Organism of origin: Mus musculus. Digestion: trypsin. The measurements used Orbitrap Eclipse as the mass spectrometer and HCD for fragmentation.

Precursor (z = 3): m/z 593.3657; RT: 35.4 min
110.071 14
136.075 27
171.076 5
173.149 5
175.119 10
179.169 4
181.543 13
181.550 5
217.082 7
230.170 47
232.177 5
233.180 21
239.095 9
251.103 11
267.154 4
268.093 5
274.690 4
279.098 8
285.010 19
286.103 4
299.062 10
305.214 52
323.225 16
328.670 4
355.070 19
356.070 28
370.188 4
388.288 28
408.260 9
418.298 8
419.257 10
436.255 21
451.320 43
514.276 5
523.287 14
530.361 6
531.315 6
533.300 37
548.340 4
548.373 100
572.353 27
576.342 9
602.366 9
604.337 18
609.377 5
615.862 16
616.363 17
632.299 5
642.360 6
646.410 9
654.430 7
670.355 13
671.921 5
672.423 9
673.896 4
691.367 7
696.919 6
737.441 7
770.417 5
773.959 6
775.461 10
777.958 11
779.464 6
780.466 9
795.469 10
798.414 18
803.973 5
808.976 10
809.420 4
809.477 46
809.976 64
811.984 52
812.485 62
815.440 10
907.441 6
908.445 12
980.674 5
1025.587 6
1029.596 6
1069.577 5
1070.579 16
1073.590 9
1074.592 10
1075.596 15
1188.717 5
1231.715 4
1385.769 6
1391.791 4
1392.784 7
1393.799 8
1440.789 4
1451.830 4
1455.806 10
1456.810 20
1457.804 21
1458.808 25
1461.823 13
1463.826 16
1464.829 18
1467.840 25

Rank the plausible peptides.
* [TMTpro]-MSFQK[TMTpro]PK[TMTpro]	99%

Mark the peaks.
451.320: y1+
548.373: y2+
274.690: y2++
980.674: y3+
671.921: y6++
436.255: b1+
523.287: b2+
670.355: b3+
798.414: b4+
615.862: b5++
530.361: y2-H2O+
408.260: a1+
642.360: a3+
770.417: a4+
305.214: whole tag
616.363: b5++ isotope

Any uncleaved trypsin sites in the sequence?
Zero missed sites.

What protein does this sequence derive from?
Oxidation resistance protein 1 (Oxr1, Q4KMM3), residues 89 to 95.